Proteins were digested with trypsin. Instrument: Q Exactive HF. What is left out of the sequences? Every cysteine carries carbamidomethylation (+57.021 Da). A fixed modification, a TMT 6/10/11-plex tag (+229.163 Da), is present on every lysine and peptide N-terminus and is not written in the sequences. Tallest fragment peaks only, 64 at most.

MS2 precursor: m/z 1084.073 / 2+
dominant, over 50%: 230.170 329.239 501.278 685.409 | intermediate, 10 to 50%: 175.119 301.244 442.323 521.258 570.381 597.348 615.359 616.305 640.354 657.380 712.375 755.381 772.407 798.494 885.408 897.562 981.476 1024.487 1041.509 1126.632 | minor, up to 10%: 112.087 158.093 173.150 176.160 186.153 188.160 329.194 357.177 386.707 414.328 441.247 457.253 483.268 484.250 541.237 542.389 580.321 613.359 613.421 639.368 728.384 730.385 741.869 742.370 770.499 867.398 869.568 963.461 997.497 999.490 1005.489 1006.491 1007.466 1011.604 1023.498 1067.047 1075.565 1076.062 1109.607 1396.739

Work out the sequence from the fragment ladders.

Precursor m/z 1084.073 at 2+ works out to 2166.131 Da neutral mass.

Here is the y series, read from the C-terminus and starting from water plus a proton (19.018):
y1 175.119: +156.101 = R
y? 501.278: +326.159 = an unresolved gap
y? 657.380: +156.102 = R
y? 772.407: +115.027 = D
y? 1041.509: +269.102 = an unresolved gap
Intact peptide (MH+) less the final y ion: 1125.63 = an unresolved gap

b ladder, read from the N-terminal end, beginning with a proton (1.007):
b1 329.239: +328.232 = V with the terminal +229.16
b2 442.323: +113.084 = L/I
b3 570.381: +128.058 = Q
b4 685.409: +115.028 = D
b5 798.494: +113.085 = L/I
b6 897.562: +99.068 = V
b7 1011.604: +114.042 = N
b8 1126.632: +115.028 = D

Combined: VLQDLVND(269.102 Da)DR(326.159 Da)R. These steps give only the mass of each gap. Leu and Ile weigh the same, so both are written L.

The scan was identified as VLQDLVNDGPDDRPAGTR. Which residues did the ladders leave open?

GPD weighs 269.101, for the gap of 269.102.
PAGT weighs 326.159, for the gap of 326.159.
Whole peptide: calculated 2166.123 Da, measured 2166.131.

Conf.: 99%
Annotation: R-NH3 immonium at 112.087; y1-NH3 at 158.093; y1 at 175.119; intact tag at 230.170; a1 at 301.244; b1 at 329.239; int. LQD at 357.177; a2 at 414.328; b2 at 442.323; y5-H2O at 483.268; y5-NH3 at 484.250; y5 at 501.278; y10^2 at 521.258; a3 at 542.389; b3 at 570.381; y6-H2O at 639.368; y6-NH3 at 640.354; y6 at 657.380; b4 at 685.409; y14^2 at 741.869; y14^2 iso1 at 742.370; y7-NH3 at 755.381; a5 at 770.499; y7 at 772.407; b5 at 798.494; a6 at 869.568; b6 at 897.562; b7 at 1011.604; y10-H2O at 1023.498; y10-NH3 at 1024.487; y10 at 1041.509; p-NH3^2 at 1075.565; p-NH3^2 iso1 at 1076.062; b8-NH3 at 1109.607; b8 at 1126.632